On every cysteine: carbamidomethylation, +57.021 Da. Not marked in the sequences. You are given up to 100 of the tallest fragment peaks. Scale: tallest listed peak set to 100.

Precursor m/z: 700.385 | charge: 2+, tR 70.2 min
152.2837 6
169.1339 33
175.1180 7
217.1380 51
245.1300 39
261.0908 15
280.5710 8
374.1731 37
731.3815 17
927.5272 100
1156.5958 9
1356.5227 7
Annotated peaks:
y1 175.1180
y9 927.5272
b2 245.1300
b3 374.1731
a2 217.1380
internal-ME 261.0908
Ranking:
* IMEVPVGESLIGR, fairly confident
Modifications: none
Molecular formula: C61H106N16O19S
Bond coverage: 4 of 12
Protein: ATP synthase subunit alpha (atpA, Q04HT7)
Location: 94-106
Protein's organism: Streptococcus pneumoniae
Neutral mass: 1398.755 Da
Order not shown by the fragments: I1-M2, P5-G12

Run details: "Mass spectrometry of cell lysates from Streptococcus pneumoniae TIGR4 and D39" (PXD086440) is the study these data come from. Species in the dataset: Streptococcus pneumoniae TIGR4 and Streptococcus pneumoniae D39. Experimental condition: strain: D39; genotype: wild type; material: cell lysate; extract: size-exclusion fractions 4-5, >10 kDa, SDS-PAGE band. Proteolysis: trypsin. Which instrument? Q Exactive HF.